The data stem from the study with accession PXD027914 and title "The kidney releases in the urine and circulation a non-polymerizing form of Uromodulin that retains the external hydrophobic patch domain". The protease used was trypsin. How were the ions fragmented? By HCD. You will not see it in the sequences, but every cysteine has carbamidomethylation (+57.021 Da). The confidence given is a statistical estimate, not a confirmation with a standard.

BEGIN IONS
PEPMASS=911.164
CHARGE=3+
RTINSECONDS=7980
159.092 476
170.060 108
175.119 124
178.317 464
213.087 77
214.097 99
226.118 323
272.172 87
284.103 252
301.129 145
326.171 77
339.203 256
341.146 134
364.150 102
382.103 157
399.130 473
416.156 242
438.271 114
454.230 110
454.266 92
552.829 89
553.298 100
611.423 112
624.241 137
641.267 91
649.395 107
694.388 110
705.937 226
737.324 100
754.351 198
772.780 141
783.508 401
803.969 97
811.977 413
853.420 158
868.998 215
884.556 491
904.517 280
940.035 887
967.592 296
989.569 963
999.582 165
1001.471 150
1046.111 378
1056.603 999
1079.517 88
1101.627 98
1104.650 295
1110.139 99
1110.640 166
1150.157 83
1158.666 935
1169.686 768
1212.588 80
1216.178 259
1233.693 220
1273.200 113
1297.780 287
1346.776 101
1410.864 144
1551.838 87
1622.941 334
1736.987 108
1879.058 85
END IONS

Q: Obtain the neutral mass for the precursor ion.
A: It comes to 2730.470 Da, via (m/z − 1.00728) × 3.

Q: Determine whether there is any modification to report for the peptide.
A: Modifications to report: none.

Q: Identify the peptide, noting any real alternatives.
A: WNDPQIVAANPDLKLGDTPITVVVR
Estimated probability: 0.99

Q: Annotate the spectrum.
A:
175.119,y1
783.508,y7
884.556,y8
999.582,y9
1056.603,y10
1169.686,y11
1297.780,y12
649.395,y12++
1410.864,y13
705.937,y13++
1622.941,y15
811.977,y15++
1736.987,y16
868.998,y16++
904.517,y17++
1879.058,y18
940.035,y18++
989.569,y19++
1046.111,y20++
1110.139,y21++
1158.666,y22++
772.780,y22+++
1216.178,y23++
1273.200,y24++
301.129,b2
416.156,b3
641.267,b5
754.351,b6
853.420,b7
1101.627,y21-NH3++
1150.157,y22-NH3++
284.103,b2-NH3
399.130,b3-NH3
624.241,b5-NH3
737.324,b6-NH3
213.087,int. DP
226.118,int. PQ
326.171,int. PDL
339.203,int. PQI
341.146,int. DPQ
438.271,int. PQIV
454.230,int. DPQI
454.266,int. PDLK
159.092,Imm-W
1110.640,y21++ isotope
Probable co-eluting peptide: SEFLLEHGAIDLIIPR, 2+, precursor 912.01. Ions: y2 272.172, b3 364.150, y5 611.423, y9 967.592, y10 1104.650, b11 1212.588, y11 1233.693, y12 1346.776, b14 1551.838